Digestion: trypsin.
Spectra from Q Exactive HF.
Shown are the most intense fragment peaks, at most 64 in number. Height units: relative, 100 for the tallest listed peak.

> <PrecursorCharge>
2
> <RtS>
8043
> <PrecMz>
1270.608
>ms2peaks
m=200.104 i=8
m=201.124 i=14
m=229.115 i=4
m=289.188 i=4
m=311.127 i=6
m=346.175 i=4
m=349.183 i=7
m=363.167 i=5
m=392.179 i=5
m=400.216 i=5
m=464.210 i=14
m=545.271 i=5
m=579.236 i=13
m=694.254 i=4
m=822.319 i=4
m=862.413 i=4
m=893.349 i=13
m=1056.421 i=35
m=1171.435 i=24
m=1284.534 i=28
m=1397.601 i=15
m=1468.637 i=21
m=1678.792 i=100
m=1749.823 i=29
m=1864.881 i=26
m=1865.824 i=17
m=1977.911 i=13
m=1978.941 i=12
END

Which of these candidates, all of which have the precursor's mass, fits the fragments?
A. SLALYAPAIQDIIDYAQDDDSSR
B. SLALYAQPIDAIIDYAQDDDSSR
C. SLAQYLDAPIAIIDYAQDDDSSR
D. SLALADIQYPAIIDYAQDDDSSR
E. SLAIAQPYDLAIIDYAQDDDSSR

Option: C; peptide: SLAQYLDAPIAIIDYAQDDDSSR.

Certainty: confident, 99%
Peak annotations: 1678.792: y15; 1056.421: y9; 1749.823: y16; 1284.534: y11; 1864.881: y17; 1171.435: y10; 1468.637: y13; 1397.601: y12; 201.124: b2; 464.210: y4; 893.349: y8; 1977.911: y18; 579.236: y5; 200.104: int AQ; 349.183: y3; 400.216: b4; 545.271: b5-H2O; 392.179: int YLD; 363.167: int AQY; 822.319: y7; 694.254: y6